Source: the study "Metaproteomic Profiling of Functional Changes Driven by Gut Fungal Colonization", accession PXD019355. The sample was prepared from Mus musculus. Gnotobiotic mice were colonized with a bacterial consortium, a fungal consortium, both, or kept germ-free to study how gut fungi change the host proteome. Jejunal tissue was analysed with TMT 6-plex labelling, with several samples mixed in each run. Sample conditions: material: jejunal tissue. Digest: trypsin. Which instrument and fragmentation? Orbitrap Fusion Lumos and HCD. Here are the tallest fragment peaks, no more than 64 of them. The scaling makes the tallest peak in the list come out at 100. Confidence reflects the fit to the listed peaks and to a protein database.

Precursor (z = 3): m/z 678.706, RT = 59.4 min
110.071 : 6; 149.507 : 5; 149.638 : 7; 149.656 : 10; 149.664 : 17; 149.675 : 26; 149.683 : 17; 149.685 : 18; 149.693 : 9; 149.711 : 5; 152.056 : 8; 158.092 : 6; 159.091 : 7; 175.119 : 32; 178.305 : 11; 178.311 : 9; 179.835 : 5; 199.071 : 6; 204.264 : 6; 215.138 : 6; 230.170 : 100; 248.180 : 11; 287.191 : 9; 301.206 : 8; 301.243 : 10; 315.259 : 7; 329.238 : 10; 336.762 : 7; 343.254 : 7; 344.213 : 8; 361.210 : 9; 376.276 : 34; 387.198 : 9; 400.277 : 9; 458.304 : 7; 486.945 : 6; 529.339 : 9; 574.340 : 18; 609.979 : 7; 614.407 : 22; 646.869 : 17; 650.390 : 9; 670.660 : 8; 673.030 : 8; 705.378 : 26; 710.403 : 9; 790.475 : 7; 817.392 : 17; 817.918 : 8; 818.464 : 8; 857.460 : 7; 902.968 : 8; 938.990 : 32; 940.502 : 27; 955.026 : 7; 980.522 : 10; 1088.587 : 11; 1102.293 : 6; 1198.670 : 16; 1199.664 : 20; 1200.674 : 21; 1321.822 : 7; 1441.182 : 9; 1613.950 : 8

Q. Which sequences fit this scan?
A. {"[TMT6plex]-GISSMIQSQEK[TMT6plex]PDR": "very strong"}

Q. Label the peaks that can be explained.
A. y1 (175.119); y3 (387.198); y7 (1088.587); y12++ (817.918); b1 (287.191); b2 (400.277); b4 (574.340); b5 (705.378); b6 (818.464); y1-NH3 (158.092); parent-NH3+++ (673.030); tag ion (230.170)

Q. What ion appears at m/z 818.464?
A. m/z 818.464 represents b6, namely the first 6 residues (GISSMI), charge 1+.